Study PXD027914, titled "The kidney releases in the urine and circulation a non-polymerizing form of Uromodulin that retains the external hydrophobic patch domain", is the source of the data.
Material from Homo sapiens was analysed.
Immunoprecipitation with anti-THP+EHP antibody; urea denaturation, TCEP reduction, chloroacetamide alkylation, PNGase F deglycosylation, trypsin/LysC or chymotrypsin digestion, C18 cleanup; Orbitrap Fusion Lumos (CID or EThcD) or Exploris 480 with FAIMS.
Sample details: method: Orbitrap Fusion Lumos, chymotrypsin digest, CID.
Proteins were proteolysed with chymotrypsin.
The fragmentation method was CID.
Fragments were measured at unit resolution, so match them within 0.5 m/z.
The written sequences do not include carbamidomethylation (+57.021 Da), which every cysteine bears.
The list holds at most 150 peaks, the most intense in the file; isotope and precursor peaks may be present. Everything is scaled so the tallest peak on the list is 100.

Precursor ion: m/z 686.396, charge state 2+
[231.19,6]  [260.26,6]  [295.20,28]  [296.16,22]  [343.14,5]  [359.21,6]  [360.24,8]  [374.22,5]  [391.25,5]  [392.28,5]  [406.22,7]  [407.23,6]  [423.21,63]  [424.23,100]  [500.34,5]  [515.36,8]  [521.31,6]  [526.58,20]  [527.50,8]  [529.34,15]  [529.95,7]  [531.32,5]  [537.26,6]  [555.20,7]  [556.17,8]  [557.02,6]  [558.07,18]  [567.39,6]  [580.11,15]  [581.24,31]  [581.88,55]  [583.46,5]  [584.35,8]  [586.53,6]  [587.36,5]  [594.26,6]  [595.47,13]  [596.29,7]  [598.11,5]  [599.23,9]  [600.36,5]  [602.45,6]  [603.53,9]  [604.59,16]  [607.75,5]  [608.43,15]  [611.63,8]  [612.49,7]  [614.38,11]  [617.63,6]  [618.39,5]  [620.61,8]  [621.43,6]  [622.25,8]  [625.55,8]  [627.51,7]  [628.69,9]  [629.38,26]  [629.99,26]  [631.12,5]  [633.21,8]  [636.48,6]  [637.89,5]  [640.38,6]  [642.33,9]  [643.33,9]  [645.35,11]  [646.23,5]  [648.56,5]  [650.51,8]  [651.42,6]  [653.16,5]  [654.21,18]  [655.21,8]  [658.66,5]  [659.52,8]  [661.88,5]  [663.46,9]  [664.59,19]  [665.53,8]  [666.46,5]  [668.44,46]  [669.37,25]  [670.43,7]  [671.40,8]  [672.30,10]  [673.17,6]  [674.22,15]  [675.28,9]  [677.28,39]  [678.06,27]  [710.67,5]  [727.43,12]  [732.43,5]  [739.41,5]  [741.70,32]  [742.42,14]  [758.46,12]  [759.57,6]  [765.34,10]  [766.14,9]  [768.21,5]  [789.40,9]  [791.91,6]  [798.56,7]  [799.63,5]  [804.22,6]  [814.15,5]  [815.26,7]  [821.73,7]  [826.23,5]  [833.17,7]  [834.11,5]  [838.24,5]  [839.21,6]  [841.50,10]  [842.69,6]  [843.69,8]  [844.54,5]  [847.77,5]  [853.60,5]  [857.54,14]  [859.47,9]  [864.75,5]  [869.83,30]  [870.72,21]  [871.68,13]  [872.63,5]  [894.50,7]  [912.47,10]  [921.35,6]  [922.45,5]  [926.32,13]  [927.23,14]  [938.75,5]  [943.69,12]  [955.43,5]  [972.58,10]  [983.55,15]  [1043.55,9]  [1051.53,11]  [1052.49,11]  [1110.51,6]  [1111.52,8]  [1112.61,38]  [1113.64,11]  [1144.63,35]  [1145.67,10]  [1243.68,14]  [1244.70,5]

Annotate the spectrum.
y2 +KL: 260.26
y5 +AAE: 531.32
y6 +N: 645.35
y7 +I: 758.46
y8 +V: 857.54
y9 +D: 972.58
y10 +A: 1043.55
y11 +T: 1144.63
y12 +V: 1243.68
b5: 515.36
b6 +V: 614.38
b7 +I: 727.43
b8 +N: 841.50
b9 +A: 912.47
b10 +A: 983.55
b11 +E: 1112.61
b9-H2O: 894.50
parent-H2O++: 677.28
y6 isotope: 646.23
y7 isotope: 759.57
b8 isotope: 842.69
b11 isotope: 1113.64
y11 isotope: 1145.67
y12 isotope: 1244.70

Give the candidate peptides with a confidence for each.
KVTADVINAAEKL (near certain, 99%)

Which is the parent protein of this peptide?
D-3-phosphoglycerate dehydrogenase (PHGDH, O43175), residues 58 to 70.

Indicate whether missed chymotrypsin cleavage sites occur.
No.

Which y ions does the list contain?
y2, y5, y6, y7, y8, y9, y10, y11 and y12.